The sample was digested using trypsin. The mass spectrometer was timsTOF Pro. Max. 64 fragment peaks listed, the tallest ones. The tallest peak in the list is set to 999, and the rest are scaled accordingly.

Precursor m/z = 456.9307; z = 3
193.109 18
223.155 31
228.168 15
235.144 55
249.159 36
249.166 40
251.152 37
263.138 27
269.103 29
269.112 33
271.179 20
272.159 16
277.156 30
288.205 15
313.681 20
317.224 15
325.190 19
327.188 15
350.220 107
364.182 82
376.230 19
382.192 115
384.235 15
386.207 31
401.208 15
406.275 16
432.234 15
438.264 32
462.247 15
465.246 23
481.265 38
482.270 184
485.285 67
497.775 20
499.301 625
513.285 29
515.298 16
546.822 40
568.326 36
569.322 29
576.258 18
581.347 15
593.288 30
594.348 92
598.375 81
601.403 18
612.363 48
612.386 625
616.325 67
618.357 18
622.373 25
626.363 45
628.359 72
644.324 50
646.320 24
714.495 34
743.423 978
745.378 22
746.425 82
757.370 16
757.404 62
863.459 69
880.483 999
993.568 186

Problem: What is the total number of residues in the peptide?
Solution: Residues: 11.

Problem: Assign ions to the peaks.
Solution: 223.16 = int. IH-CO, 235.14 = int. YV-CO, 249.16 = a(2), 251.15 = int. IH, 263.14 = int. YV, 271.18 = y(2)-NH3, 277.16 = b(2), 288.21 = y(2), 313.68 = b(5)(2+), 325.19 = int. LPN, 350.22 = int. VIH, 376.23 = b(3), 382.19 = int. IHM, 384.24 = y(3)-H2O, 432.23 = y(7)-NH3(2+), 482.27 = y(4)-NH3, 499.30 = y(4), 513.29 = int. YVIH, 546.82 = y(9)(2+), 598.38 = a(5), 612.39 = y(5), 626.36 = b(5), 628.36 = y(10)(2+), 743.42 = y(6), 757.40 = b(6), 863.46 = y(7)-NH3, 880.48 = y(7), 993.57 = y(8)

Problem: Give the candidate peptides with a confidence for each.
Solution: {"LYVIHMLPNLR": "99%"}

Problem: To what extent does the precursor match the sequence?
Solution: The expected m/z is 456.9322, making the error -3.3 ppm.

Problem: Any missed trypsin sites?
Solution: No.